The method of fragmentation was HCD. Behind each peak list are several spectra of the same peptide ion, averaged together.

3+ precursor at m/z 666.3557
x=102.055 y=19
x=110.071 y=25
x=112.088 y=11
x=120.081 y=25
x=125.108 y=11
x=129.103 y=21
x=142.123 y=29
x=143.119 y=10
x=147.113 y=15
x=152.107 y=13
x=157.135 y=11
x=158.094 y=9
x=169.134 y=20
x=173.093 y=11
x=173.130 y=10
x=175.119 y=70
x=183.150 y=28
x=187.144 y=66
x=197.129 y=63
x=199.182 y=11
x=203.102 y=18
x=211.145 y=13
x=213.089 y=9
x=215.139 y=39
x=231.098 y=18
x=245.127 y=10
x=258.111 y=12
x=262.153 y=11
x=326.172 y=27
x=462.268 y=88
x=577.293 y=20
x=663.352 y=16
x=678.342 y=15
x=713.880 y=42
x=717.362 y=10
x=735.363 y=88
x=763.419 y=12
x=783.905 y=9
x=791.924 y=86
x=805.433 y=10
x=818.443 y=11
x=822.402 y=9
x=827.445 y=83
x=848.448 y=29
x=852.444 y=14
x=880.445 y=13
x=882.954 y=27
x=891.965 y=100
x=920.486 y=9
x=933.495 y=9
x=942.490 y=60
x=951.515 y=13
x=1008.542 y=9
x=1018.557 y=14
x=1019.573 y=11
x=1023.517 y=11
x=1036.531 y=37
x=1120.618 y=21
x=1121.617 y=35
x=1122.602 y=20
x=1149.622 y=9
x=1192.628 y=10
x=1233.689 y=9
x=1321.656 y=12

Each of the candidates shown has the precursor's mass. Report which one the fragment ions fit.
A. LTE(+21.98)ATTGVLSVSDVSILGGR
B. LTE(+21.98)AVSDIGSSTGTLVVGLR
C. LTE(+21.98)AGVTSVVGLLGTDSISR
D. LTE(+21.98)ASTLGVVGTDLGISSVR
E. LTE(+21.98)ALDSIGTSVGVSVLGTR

Choose C, LTE(+21.98)AGVTSVVGLLGTDSISR. Matching the b and y ions to the spectrum gives 4 for A, 4 for B, 14 for C, 4 for D and 5 for E.

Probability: 99%
Marked peaks:
891.965,y18^2+
462.268,y4
735.363,y7
175.119,y1
187.144,a2
197.129,b2-H2O
942.490,y19^2+
215.139,b2
1036.531,b11
1121.617,a12
848.448,y8
882.954,y18-H2O^2+
577.293,y5
678.342,y6
1018.557,y10
852.444,a9
880.445,b9
1019.573,y10 M+1
262.153,y2
112.088,imm. R-NH3
245.127,y2-NH3
158.094,y1-NH3
1149.622,b12
1008.542,a11